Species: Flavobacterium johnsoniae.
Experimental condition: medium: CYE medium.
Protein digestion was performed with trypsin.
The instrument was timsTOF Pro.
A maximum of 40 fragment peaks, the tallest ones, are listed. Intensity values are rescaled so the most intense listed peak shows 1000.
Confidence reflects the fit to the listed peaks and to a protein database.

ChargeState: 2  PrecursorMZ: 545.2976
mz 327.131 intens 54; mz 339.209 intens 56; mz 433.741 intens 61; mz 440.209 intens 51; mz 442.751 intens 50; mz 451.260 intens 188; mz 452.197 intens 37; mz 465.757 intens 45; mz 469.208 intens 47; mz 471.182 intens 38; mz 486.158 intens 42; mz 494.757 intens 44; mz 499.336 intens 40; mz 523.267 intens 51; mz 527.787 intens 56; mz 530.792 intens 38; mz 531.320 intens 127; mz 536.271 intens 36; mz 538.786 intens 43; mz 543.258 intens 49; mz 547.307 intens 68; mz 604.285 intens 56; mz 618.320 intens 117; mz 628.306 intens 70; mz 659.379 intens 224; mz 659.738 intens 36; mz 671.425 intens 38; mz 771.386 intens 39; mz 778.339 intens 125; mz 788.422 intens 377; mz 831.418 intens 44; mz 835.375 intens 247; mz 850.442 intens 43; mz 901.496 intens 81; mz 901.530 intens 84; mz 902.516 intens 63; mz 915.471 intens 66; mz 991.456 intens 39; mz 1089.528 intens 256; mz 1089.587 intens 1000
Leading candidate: STIEQKIDR - 99%
Modifications: none
Elemental formula: C45H80N14O17
Calculated mass: 1088.5826 Da
Precursor mass error: -1.8 ppm
Explained intensity: 50%
Bond coverage: 5 of 8
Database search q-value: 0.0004
Neutral mass: 1088.581 Da
Peak assignments: [(451.26, "y7++"), (531.32, "y4"), (659.38, "y5"), (771.39, "y6-NH3"), (788.42, "y6"), (901.50, "y7"), (915.47, "b8"), (1089.59, "precursor")]